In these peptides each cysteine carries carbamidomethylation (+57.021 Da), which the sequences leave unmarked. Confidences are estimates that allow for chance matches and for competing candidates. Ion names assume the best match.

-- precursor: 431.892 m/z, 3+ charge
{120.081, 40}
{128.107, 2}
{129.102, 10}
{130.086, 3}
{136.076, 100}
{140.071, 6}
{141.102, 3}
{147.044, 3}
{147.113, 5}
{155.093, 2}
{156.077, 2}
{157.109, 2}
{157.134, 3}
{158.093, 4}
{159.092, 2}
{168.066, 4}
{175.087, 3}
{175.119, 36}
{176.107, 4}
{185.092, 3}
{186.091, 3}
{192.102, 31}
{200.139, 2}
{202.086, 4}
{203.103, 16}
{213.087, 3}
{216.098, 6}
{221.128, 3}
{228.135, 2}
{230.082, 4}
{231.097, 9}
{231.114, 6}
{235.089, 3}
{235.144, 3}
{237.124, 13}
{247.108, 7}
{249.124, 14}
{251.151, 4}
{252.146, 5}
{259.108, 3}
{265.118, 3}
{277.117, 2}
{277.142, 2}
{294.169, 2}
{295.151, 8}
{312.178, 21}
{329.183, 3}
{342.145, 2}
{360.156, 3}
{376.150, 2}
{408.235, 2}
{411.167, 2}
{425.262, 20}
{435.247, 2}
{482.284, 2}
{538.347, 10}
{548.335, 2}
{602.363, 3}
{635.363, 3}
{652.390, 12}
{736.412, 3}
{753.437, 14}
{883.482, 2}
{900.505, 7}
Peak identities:
  136.08 imm Y
  120.08 imm F
  175.12 y1
  312.18 y2
  425.26 y3
  203.10 internal-TE-CO
  753.44 y6
  249.12 internal-FT
  237.12 a2
  652.39 y5
  538.35 y4
  231.10 internal-TE
  295.15 y2-NH3
  900.51 y7
  247.11 b2-H2O
  231.11 internal-FT-H2O
  216.10 internal-TN
  158.09 y1-NH3
  251.15 internal-LH
  221.13 internal-FT-CO
  736.41 y6-NH3
  259.11 internal-EF-H2O
  635.36 y5-NH3
  213.09 internal-TE-H2O
  265.12 b2
  329.18 internal-TNL
  294.17 y2-H2O
  277.12 internal-EF
  200.14 internal-NL-CO
  408.24 y3-NH3
  376.15 b3-H2O
  883.48 y7-NH3
  228.14 internal-NL
  157.11 y1-H2O
Sequence: YTEFTNLLHR [almost certain]
PTMs: none
Chemical formula: C59H88N16O17
Explained intensity: 75%
Protein match: TPR domain protein (TDE_1264, Q73N91)
Location: 297-306
Neutral mass: 1292.654 Da

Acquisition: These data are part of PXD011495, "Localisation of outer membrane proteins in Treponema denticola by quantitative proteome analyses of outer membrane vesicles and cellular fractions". Sample from Treponema denticola ATCC 35405. Conditions of this sample: strain: ATCC 35405. The digestion used trypsin. Recorded with HCD fragmentation (instrument: Q Exactive).